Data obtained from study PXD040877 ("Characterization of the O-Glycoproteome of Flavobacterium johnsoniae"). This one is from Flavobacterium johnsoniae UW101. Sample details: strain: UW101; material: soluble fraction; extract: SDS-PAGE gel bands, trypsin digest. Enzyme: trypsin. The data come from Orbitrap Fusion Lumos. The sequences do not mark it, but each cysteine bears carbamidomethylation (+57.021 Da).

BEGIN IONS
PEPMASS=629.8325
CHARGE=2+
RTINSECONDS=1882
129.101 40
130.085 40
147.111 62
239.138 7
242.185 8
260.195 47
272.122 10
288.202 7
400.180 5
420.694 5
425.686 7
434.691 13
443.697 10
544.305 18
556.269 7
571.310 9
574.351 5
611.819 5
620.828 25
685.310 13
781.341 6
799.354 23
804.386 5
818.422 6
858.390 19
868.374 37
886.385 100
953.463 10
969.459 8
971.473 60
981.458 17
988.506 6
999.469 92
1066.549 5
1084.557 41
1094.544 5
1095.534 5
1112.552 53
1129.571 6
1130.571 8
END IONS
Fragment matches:
y1: 147.111
y2: 260.195
y5: 574.351
y7: 818.422
y9^2: 544.305
b4: 556.269
b5: 685.310
b6: 799.354
b6^2: 400.180
b7: 886.385
b7^2: 443.697
b8: 999.469
b9: 1112.552
y1-18: 129.101
y1-17: 130.085
y2-18: 242.185
b6-18: 781.341
b7-18: 868.374
b7-18^2: 434.691
b8-18: 981.458
b9-18: 1094.544
b9-17: 1095.534
a7: 858.390
a8: 971.473
a9: 1084.557
precursor-18^2: 620.828
Possible identities:
1) (ac)-ELRDENSLLK | 85%
2) none of these | 15%
Calculated mass: 1257.6565 Da | Intensity explained: 89% | Bond coverage: 8 of 9 | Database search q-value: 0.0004 | Protein: DNA-directed RNA polymerase subunit beta' (rpoC, A5FIJ4) | Precursor neutral mass: 1257.650 Da | Stretches of unproven order: L2-R3